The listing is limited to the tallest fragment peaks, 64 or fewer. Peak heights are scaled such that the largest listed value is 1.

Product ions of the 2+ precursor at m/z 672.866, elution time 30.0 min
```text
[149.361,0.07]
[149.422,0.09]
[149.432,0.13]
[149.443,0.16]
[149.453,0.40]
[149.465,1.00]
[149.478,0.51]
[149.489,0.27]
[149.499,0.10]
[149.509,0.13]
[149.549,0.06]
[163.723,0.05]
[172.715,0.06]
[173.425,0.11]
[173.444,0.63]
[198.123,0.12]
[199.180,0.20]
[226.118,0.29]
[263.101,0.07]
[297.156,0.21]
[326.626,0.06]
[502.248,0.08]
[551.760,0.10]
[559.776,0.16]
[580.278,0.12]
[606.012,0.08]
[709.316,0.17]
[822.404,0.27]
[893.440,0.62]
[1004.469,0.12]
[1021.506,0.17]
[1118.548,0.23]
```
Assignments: 580.278 = y4; 709.316 = y5; 822.404 = y6; 893.440 = y7; 1021.506 = y8; 1118.548 = y9; 559.776 = y9^2; 1004.469 = y8-NH3; 502.248 = y8-H2O^2; 199.180 = a2; 297.156 = internal PQA
Peptide: LIPQAIELM(+31.99)ER
Probability: 85%
PTMs: dioxidation on M9
Formula: C58H101N15O19S
Bonds covered: 6 of 10
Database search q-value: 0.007
Protein: Transcriptional regulator, SorC family (cggR, Q181U1)
Taxon: Clostridioides difficile
Neutral mass: 1343.717 Da

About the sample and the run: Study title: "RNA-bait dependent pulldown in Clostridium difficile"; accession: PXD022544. Source organism: Clostridioides difficile 630. The sample: strain: 630; material: cell lysate; extract: RNA-bait pull-down eluate (streptavidin beads). Proteolysis was carried out with trypsin. The instrument in this experiment was Orbitrap Fusion; ions were fragmented by HCD.